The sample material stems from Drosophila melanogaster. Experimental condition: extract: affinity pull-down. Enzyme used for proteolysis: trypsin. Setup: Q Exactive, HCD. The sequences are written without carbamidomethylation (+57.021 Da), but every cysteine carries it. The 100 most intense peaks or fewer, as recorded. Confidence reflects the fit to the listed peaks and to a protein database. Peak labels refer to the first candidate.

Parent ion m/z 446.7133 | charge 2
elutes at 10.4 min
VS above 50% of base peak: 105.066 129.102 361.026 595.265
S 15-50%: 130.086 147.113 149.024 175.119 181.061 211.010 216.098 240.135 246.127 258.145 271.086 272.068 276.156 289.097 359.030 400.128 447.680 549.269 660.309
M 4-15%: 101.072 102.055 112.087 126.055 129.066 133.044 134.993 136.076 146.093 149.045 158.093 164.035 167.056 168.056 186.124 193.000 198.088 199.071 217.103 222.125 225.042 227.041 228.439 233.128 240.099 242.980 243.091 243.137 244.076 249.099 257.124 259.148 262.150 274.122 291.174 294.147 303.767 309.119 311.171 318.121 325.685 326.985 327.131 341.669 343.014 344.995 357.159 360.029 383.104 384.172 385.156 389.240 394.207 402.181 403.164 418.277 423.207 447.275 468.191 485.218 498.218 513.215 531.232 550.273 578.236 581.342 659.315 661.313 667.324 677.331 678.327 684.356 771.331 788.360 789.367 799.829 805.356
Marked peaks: y1 +K 147.11, y2 +E 276.16, y3 +I 389.24, y4 +C 549.27, y5 +Q 677.33, b2 +SQ 216.10, y1-H2O 129.10, y1-NH3 130.09, y2-H2O 258.15, y5-H2O 659.32, y5-NH3 660.31, y6-NH3 788.36, b2-H2O 198.09, b2-NH3 199.07, b3-NH3 327.13, internal CIE-H2O 385.16, internal QCI 402.18, internal CIE 403.16, imm. Q 101.07, imm. E 102.06, imm. C(cam) 133.04, b2 isotope 217.10, y2-H2O isotope 259.15, y4 isotope 550.27, y5-NH3 isotope 661.31, y6-NH3 isotope 789.37
Peptide matches:
#1 SQQCIEK - 98%
Theoretical neutral mass: 891.4120 Da; Precursor error: +0.0 ppm; Explained intensity: 35%; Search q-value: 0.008; Observed mass: 891.412 Da